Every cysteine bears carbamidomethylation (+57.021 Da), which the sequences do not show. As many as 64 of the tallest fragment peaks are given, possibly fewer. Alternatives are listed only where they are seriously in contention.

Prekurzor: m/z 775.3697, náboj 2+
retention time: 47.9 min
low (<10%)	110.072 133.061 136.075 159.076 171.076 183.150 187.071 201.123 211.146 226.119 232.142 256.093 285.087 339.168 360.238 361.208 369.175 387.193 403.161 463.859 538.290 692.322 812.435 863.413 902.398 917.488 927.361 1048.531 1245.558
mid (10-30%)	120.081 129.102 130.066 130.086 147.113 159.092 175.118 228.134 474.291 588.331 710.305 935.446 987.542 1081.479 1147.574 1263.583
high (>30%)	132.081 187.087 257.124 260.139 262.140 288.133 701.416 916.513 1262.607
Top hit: TWDCASQLNLVDK
Probability correct: 99%
Molecular formula: C66H104N18O23S
Precursor error: +0.4 ppm
Explained intensity: 60%
Backbone bonds with an ion: 10 of 12
Source protein: Elongation factor Tu (408328, A0A7M7R6B3)
Species: Apis mellifera
Measured neutral mass: 1548.725 Da
Marked peaks: 129.102: y1-H2O+, 130.086: y1-NH3+, 147.113: y1+, 159.076: int AS, 159.092: imm. W, 228.134: int LN, 260.139: a2+, 262.140: y2+, 288.133: b2+, 361.208: y3+, 403.161: b3+, 474.291: y4+, 588.331: y5+, 701.416: y6+, 916.513: y8+, 987.542: y9+, 1147.574: y10+, 1245.558: y11-NH3+, 1262.607: y11+

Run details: Sample species: Apis mellifera. Proteolysis was carried out with trypsin. Source instrument: Q Exactive.